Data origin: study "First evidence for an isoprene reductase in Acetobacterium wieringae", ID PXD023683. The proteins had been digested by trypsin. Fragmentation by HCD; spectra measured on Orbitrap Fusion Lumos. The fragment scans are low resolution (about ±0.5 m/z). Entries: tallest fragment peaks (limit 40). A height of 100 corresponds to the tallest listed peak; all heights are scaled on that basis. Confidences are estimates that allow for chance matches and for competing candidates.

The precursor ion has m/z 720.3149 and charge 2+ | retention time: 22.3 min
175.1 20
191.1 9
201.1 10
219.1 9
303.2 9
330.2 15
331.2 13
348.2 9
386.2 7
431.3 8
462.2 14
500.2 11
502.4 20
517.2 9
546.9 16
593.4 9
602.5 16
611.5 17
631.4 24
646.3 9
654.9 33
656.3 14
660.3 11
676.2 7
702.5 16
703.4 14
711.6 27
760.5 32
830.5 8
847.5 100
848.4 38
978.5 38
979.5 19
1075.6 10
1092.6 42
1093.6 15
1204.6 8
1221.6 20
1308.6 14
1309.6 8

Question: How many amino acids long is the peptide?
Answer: The peptide has 12 residues.

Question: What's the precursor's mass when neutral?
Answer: 1438.615 Da = 2 × (m/z − 1.00728).

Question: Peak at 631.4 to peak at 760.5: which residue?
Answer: The peaks are 129.1 apart, matching glutamate (E) with residue mass 129.0.

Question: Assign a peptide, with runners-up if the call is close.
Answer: MSENMSEEAQKR 0.99

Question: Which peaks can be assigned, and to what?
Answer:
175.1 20 y1
191.1 9 a2
201.1 10 b2-H2O
219.1 9 b2
303.2 9 y2
330.2 15 b3-H2O
331.2 13 ?
348.2 9 b3
386.2 7 ?
431.3 8 y3
462.2 14 b4
500.2 11 ?
502.4 20 y4
517.2 9 ?
546.9 16 y9++
593.4 9 b5
602.5 16 y10-H2O++
611.5 17 y10++
631.4 24 y5
646.3 9 ?
654.9 33 y11++
656.3 14 ?
660.3 11 ?
676.2 7 ?
702.5 16 ?
703.4 14 ?
711.6 27 precursor-H2O++
760.5 32 y6
830.5 8 y7-NH3
847.5 100 y7
848.4 38 y7 iso1
978.5 38 y8
979.5 19 y8 iso1
1075.6 10 y9-NH3
1092.6 42 y9
1093.6 15 y9 iso1
1204.6 8 y10-NH3
1221.6 20 y10
1308.6 14 y11
1309.6 8 y11 iso1